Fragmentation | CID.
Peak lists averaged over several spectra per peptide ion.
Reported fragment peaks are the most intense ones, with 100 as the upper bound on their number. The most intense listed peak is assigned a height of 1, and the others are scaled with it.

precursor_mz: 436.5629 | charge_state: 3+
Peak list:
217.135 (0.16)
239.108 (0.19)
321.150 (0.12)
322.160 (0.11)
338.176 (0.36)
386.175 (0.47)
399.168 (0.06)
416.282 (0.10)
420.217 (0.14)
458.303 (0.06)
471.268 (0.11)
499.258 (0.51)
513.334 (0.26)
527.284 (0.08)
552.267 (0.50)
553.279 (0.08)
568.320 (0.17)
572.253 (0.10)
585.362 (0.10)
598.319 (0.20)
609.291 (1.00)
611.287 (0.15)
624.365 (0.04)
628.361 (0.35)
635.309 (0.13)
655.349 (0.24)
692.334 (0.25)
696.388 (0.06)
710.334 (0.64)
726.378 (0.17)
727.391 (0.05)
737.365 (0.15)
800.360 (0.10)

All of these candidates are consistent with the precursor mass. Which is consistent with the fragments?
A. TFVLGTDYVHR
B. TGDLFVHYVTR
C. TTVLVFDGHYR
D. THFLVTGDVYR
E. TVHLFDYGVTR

Option D: THFLVTGDVYR.

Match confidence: firm, 99%
Peak annotations:
* 239.11 = b2
* 321.15 = y2-NH3
* 338.18 = y2
* 386.18 = b3
* 420.22 = y3-NH3
* 471.27 = a4
* 499.26 = b4
* 552.27 = y4
* 553.28 = y4 isotope
* 598.32 = b5
* 609.29 = y5
* 710.33 = y6